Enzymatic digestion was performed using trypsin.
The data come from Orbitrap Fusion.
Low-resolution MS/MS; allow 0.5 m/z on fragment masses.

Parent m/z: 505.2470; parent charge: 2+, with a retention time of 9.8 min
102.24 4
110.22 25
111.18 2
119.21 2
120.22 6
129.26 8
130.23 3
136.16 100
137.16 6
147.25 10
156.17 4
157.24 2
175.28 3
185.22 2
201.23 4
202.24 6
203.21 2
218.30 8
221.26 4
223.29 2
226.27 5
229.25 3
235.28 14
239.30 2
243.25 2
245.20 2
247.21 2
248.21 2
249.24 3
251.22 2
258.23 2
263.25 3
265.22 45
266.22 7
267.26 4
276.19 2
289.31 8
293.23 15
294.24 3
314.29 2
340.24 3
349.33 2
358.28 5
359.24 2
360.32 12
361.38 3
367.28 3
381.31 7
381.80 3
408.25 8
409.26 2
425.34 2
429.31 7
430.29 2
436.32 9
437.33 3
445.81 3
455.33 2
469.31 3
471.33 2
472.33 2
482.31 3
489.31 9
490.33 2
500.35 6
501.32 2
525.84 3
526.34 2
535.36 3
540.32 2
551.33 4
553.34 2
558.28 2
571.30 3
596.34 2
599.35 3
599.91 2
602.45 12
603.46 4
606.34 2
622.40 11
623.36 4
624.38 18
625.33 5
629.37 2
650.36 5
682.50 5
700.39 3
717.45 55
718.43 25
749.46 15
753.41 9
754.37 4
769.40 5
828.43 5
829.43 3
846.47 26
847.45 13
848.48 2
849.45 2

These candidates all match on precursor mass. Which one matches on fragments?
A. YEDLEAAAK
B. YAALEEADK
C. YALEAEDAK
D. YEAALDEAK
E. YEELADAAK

Select A (YEDLEAAAK). Per candidate, the matched b and y ions number 13 for A, 3 for B, 5 for C, 6 for D and 11 for E.

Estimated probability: 99%
Peak annotations: {"y1 +K": 147.25, "y2 +A": 218.30, "y3 +A": 289.31, "y4 +A": 360.32, "y5 +E": 489.31, "y6 +L": 602.45, "y7 +D": 717.45, "y8 +E": 846.47, "b2 +YE": 293.23, "b3 +D": 408.25, "b5 +LE": 650.36, "y2-NH3": 201.23, "y5-H2O": 471.33, "y5-NH3": 472.33, "a2": 265.22, "a5": 622.40, "y4 isotope": 361.38, "b3 isotope": 409.26, "y5 isotope": 490.33, "y6 isotope": 603.46, "y7 isotope": 718.43, "y8 isotope": 847.45}